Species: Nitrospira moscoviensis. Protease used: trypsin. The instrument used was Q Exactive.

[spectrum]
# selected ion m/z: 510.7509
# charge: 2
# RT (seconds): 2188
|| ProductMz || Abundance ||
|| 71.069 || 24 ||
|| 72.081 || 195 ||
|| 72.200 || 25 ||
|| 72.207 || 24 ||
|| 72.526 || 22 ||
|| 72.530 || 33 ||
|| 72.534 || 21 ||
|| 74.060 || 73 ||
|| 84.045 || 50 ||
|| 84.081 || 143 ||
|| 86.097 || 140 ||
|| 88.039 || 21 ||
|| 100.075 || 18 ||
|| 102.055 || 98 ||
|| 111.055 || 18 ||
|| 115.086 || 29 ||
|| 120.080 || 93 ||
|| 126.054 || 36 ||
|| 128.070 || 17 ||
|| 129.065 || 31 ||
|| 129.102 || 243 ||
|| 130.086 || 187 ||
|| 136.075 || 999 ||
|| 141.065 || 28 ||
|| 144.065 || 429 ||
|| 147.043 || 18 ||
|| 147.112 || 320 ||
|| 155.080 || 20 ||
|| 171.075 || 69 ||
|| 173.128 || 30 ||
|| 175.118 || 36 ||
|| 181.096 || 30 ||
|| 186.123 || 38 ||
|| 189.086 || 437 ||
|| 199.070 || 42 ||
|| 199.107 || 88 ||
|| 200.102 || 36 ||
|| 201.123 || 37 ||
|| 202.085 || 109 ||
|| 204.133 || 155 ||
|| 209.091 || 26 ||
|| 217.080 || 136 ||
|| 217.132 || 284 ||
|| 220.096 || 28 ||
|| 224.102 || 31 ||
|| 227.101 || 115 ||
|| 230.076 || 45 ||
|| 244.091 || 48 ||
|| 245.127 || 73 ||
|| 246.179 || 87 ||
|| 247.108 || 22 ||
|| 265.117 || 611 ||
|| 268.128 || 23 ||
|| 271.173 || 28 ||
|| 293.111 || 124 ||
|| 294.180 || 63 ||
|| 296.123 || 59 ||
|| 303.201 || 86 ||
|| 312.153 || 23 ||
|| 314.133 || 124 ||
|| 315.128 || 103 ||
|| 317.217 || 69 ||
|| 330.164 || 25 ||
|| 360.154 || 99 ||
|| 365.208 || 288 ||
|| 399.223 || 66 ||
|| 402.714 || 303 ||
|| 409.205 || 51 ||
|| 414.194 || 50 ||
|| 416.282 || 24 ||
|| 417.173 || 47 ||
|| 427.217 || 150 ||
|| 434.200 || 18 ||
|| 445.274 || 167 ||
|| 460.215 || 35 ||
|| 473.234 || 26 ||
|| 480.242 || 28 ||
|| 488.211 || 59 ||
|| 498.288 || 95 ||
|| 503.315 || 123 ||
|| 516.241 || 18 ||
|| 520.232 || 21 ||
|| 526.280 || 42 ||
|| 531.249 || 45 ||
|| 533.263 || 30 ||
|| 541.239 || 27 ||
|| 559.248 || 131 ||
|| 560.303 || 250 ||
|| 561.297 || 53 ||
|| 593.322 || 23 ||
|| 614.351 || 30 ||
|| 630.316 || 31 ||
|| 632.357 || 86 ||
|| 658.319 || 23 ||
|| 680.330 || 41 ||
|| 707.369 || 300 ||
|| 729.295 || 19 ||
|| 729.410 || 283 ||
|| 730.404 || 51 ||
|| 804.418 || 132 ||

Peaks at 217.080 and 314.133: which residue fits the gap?
The gap equals 97.053 and corresponds to proline (P), which has a residue mass of 97.053.

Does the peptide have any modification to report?
Modifications to report: none.

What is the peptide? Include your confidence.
{"DTPFDGAAVK": "99%"}

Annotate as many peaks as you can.
immonium V 72.08, immonium T 74.06, immonium K-NH3 84.08, a1 88.04, immonium F 120.08, y1-H2O 129.10, y1-NH3 130.09, y1 147.11, a2 189.09, b2-H2O 199.07, internal GAA 200.10, b2 217.08, internal DGA 244.09, y2 246.18, b3-H2O 296.12, b3 314.13, internal DGAA 315.13, y3 317.22, internal PFD 360.15, y8(2+) 402.71, internal PFDG 417.17, y5 445.27, internal PFDGA 488.21, internal PFDGAA 559.25, y6 560.30, y7 707.37, y8 804.42
Probable second peptide in the scan: YEPESLVGK/2 at m/z 511.26, with y2 204.13, b2 293.11, y3 303.20, y4 416.28, y5 503.32, y6 632.36, y7 729.41